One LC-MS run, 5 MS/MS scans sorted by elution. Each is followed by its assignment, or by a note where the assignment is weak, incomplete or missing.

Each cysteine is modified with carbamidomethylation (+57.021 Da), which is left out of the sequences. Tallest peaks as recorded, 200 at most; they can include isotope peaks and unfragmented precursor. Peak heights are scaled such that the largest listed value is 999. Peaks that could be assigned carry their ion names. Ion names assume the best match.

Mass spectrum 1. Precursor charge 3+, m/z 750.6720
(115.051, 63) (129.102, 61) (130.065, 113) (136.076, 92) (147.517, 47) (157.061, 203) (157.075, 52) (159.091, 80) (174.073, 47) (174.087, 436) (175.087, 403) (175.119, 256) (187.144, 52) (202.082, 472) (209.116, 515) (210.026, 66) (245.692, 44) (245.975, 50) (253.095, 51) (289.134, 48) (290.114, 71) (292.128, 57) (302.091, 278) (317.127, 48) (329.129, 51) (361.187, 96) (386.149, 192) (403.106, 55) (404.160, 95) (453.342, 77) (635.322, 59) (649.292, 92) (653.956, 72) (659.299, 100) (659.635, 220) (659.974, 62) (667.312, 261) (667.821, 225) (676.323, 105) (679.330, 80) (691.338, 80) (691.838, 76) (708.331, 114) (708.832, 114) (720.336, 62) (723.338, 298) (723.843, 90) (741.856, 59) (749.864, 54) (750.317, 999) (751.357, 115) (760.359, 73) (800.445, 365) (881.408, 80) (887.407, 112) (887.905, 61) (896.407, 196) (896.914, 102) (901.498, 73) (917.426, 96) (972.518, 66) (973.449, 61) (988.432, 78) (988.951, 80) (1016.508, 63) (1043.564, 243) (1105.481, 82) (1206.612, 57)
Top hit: not identified

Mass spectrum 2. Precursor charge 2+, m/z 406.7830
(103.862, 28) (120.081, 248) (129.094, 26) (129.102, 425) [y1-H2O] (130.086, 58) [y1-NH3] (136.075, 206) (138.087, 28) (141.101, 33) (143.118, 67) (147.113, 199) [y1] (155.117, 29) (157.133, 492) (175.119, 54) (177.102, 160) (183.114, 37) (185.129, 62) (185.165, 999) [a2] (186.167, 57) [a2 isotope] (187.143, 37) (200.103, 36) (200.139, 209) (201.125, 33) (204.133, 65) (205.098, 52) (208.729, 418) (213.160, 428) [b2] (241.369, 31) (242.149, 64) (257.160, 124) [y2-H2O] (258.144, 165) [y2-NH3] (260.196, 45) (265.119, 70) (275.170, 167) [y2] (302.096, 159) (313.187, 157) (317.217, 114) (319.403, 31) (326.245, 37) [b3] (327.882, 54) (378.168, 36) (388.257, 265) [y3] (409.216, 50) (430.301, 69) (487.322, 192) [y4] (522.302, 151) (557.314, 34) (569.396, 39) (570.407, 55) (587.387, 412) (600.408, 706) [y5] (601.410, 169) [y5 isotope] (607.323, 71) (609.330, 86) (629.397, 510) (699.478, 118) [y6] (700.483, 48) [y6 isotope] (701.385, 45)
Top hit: LVIVIQK (0.98)
Formula: C39H73N9O9 | Error: -2.1 ppm | Backbone bonds with an ion: 6 of 6

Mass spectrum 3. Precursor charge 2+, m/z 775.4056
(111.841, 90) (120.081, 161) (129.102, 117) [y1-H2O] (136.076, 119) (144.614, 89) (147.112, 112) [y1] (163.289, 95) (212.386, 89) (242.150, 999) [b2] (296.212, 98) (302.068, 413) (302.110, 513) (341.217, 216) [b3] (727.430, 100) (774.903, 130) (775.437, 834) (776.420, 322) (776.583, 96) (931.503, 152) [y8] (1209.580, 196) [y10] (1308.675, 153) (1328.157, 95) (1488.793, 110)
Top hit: LQVMM(+15.99)ESQLEVVK (0.40) or LQVM(+15.99)MESQLEVVK (0.20)
The doubt is over which residue is modified.

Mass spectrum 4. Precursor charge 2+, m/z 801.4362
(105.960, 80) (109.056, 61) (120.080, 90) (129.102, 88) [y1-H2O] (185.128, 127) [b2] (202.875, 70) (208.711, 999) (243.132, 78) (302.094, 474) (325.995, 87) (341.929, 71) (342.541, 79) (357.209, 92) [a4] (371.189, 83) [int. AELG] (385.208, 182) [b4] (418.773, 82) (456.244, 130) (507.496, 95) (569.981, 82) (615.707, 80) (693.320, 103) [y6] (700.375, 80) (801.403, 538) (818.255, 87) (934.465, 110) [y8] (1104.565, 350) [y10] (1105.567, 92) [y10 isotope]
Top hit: IAAELGIQLCEASVK (0.85)
Formula: C69H120N18O23S | Error: +5.2 ppm | Backbone bonds with an ion: 5 of 14

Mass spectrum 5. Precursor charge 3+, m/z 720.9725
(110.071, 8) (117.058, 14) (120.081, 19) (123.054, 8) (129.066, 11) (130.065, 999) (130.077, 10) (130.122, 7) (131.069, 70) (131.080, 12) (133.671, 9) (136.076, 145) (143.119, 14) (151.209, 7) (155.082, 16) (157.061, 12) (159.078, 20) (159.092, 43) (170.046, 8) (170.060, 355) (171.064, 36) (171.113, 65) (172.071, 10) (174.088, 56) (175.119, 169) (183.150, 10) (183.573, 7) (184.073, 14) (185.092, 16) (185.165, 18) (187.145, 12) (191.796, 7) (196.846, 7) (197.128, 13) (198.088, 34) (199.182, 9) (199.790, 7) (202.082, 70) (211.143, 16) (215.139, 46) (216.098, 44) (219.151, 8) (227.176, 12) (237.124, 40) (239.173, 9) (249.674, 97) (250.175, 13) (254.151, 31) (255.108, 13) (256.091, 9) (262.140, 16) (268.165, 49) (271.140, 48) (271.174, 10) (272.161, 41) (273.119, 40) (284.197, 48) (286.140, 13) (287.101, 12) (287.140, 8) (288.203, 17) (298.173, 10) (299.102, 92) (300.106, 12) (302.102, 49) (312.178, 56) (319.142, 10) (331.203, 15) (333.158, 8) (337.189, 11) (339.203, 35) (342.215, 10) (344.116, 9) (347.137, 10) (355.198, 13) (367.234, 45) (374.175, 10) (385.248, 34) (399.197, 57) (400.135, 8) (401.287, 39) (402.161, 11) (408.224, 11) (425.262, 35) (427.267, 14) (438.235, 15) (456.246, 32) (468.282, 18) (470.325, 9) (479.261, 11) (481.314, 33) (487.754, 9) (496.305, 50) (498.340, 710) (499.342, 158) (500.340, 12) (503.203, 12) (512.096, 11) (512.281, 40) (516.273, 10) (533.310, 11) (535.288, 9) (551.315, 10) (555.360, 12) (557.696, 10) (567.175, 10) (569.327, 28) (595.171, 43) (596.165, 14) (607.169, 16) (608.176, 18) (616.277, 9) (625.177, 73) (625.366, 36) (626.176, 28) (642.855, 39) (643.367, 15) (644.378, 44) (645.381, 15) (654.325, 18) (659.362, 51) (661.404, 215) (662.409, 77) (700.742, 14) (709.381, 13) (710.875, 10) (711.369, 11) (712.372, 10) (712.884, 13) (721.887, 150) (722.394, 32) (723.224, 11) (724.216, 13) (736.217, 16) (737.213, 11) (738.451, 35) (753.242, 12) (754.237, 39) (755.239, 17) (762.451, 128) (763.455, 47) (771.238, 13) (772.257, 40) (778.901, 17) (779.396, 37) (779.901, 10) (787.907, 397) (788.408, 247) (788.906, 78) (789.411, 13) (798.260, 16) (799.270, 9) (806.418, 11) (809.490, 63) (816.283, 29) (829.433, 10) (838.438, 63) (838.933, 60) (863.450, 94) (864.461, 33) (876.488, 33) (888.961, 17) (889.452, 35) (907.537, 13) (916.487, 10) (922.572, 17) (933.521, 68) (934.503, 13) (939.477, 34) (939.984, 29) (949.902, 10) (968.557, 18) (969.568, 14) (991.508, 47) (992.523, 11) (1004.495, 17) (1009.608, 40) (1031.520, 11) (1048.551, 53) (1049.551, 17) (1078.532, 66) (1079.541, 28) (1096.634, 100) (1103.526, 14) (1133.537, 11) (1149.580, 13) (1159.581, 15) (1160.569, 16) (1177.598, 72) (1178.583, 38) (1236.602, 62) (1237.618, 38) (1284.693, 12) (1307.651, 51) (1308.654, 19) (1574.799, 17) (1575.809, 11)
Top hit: no reliable match

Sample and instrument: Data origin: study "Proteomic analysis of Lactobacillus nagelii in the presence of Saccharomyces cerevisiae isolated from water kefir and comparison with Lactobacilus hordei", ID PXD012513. Sample details: organism: Liquorilactobacillus hordei; strain: TMW 1.1822; material: whole culture cells; treatment: none (single culture); time: 10 hour; medium: water kefir medium. Enzyme: trypsin. For these measurements the instrument was Q Exactive HF and fragmentation was done by HCD.